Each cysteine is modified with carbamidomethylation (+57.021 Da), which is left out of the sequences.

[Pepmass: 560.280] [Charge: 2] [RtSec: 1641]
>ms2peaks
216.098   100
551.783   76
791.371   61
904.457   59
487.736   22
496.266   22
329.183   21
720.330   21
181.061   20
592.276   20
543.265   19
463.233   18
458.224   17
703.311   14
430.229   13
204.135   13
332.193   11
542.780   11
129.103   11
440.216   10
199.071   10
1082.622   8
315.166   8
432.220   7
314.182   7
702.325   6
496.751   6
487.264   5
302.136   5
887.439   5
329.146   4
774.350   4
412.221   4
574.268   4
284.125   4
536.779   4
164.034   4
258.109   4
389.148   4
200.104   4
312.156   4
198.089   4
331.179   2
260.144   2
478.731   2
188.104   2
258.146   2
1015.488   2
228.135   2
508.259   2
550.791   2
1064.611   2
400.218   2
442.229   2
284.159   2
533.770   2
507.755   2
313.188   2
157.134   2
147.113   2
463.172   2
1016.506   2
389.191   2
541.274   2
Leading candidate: SQLAQEMQGK
Est. probability: 99%
Modifications: none
Monoisotopic mass: 1118.5390 Da
Bonds covered: 8 of 9
Species: Homo sapiens
Neutral mass: 1118.545 Da
Interpreted peaks: 129.103 (y1-H2O), 147.113 (y1), 188.104 (a2), 198.089 (b2-H2O), 199.071 (b2-NH3), 200.104 (AQ internal), 204.135 (y2), 216.098 (b2), 258.109 (QE internal), 312.156 (b3-NH3), 313.188 (QLA internal), 314.182 (y3-H2O), 315.166 (y3-NH3), 329.146 (AQE internal), 329.183 (b3), 332.193 (y3), 389.148 (QEM internal), 400.218 (b4), 442.229 (LAQE internal), 463.233 (y4), 507.755 (y9-H2O++), 508.259 (y9-H2O++ M+1), 574.268 (y5-H2O), 592.276 (y5), 702.325 (y6-H2O), 703.311 (y6-NH3), 720.330 (y6), 774.350 (y7-NH3), 791.371 (y7), 887.439 (y8-NH3), 904.457 (y8), 1015.488 (y9-NH3)

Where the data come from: The material is from Homo sapiens. Fragmented by HCD.